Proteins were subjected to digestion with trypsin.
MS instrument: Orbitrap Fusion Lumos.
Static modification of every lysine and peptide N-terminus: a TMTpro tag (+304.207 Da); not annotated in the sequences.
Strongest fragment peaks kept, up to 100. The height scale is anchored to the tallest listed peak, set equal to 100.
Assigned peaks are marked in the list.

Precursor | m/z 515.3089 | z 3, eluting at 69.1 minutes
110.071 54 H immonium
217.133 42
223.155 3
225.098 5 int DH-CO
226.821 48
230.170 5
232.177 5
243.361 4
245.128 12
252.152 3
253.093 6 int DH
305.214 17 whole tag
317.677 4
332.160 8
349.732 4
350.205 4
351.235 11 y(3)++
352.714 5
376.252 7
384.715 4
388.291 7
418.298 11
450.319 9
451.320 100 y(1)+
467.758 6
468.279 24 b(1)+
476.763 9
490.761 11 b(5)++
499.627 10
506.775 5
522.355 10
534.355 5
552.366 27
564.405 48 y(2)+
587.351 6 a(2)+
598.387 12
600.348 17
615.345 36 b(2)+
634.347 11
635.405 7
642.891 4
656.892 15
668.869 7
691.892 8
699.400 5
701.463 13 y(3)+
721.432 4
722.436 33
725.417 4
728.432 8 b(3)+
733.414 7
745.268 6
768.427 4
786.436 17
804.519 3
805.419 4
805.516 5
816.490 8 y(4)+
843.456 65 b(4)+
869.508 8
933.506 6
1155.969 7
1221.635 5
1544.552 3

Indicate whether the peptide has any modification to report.
No, none to report.

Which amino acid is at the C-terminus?
Lysine (K).

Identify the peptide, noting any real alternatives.
YFIDHLK [firm, 99%]

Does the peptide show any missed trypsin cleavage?
No site was missed.

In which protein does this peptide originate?
Putative flavoprotein (Bd1997, Q6MLL1), residues 88 to 94.

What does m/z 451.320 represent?
m/z 451.320 is assigned as y(1)+, that is, the last residue (K), charge 1+.

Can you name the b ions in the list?
b1, b2, b3, b4 and b5.